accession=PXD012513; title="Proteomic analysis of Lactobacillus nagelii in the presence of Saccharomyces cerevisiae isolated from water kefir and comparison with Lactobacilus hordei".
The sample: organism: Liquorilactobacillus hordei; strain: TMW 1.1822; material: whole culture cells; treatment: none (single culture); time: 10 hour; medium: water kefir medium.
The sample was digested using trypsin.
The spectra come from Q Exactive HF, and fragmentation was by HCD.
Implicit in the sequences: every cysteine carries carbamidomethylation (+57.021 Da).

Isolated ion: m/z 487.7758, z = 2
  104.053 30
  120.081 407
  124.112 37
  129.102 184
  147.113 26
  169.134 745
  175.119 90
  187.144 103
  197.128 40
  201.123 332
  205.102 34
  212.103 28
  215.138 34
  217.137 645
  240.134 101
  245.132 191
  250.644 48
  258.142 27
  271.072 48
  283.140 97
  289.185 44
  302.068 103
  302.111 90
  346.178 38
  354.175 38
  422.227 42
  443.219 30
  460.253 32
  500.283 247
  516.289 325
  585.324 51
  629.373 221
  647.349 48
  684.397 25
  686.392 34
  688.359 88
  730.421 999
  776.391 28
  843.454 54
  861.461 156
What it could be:
#1 LMTLNNLR | firm, 99%
Modified residues: none | Molecular formula: C41H75N13O12S | Theoretical neutral mass: 973.5379 Da | Error: -0.9 ppm | Intensity explained: 50% | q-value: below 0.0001 | Organism: Liquorilactobacillus hordei | Measured neutral mass: 973.537 Da | Residues whose order the peaks leave open: N5-L7
Matched peaks:
104.053: Imm-M
175.119: y1
187.144: int(TL-CO)
197.128: int(TL-H2O)
215.138: int(TL)
217.137: a2
245.132: b2
346.178: b3
422.227: y7-H2O 2+
516.289: y4
629.373: y5
730.421: y6
843.454: y7-H2O
861.461: y7
Probable co-eluting peptide: DIEKVVEFPNAAK, 3+, precursor 487.27. Ions: y1 147.113, y3 289.185, y5 500.283, b5 585.324, y6 647.349, b6 684.397, y7 776.391